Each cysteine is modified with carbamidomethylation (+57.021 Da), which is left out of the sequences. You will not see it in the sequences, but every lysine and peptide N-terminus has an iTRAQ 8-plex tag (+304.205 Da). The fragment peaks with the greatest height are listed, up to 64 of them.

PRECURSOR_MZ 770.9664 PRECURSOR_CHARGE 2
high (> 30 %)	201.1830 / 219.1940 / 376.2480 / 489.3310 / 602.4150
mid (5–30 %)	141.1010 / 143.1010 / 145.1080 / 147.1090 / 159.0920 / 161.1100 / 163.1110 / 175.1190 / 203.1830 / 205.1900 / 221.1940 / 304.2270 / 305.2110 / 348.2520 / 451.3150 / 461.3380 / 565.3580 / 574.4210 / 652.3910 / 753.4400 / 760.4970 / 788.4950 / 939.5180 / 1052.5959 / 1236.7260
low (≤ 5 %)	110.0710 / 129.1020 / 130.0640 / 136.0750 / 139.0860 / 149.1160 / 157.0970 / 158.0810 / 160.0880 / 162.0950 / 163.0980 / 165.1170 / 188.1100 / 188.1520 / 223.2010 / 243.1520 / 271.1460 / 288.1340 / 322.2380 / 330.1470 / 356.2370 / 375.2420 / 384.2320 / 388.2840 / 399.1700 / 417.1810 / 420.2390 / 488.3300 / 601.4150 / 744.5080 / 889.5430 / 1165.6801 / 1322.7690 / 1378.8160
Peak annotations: 451.3150 y1 +K, 565.3580 y2 +N, 652.3910 y3 +S, 753.4400 y4 +T, 939.5180 y5 +W, 1052.5959 y6 +L, 1165.6801 y7 +L, 376.2480 b1 +A, 489.3310 b2 +L, 602.4150 b3 +L, 788.4950 b4 +W, 889.5430 b5 +T, 348.2520 a1, 461.3380 a2, 574.4210 a3, 760.4970 a4, 288.1340 WT internal, 159.0920 immonium W, 305.2110 cleaved tag
Interpretation: ALLWTSNK
Confidence: firm
Mods: only the fixed ones | Molecular formula: C57[13C]14H117N17[15N]2O18 | Calculated monoisotopic mass: 1539.9234 Da | Share of listed intensity explained: 54% | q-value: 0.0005 | From protein: SSD domain-containing protein (PHATR_46867, B5Y414) | Measured neutral mass: 1539.918 Da

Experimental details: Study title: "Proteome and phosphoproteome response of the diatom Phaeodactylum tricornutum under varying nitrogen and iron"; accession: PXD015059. The material is from Phaeodactylum tricornutum. Recorded for this sample: material: cells. The proteins were cleaved with trypsin. The instrument used was LTQ Orbitrap Velos.